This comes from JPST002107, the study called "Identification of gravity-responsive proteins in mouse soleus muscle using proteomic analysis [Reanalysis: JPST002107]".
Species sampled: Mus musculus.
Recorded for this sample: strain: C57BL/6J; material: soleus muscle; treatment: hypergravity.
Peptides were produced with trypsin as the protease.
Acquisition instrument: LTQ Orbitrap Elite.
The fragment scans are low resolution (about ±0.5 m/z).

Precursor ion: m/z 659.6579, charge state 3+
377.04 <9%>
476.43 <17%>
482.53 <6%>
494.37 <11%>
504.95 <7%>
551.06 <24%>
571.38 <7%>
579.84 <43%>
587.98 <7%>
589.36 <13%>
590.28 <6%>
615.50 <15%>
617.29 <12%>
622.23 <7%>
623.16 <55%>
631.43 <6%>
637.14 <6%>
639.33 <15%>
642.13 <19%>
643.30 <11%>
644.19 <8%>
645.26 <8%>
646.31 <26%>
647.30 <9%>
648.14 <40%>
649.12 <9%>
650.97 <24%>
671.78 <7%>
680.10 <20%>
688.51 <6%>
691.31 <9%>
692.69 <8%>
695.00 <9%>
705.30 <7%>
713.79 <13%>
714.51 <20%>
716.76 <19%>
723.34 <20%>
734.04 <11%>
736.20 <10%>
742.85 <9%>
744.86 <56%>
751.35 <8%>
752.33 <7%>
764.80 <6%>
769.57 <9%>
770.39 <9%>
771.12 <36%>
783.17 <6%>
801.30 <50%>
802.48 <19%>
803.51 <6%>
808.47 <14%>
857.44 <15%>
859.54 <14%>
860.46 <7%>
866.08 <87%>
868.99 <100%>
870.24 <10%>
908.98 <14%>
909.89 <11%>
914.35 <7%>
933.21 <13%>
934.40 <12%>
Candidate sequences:
1. C(cam)SELEEELK(cam)NVTNNLK, probability 70%
2. C(cam)SELEEE(cam)LKNVTNNLK, probability 10%
3. anything else, probability 20%
Measured neutral mass: 1975.952 Da
Peaks accounted for, taking the likeliest candidate: 377.04 is b3; 494.37 is y8++; 551.06 is y9++; 589.36 is y5; 590.28 is y5 iso1; 615.50 is y10++; 680.10 is y11++; 688.51 is y6; 695.00 is b11++; 744.86 is y12++; 801.30 is y13++; 859.54 is b14++; 908.98 is y15++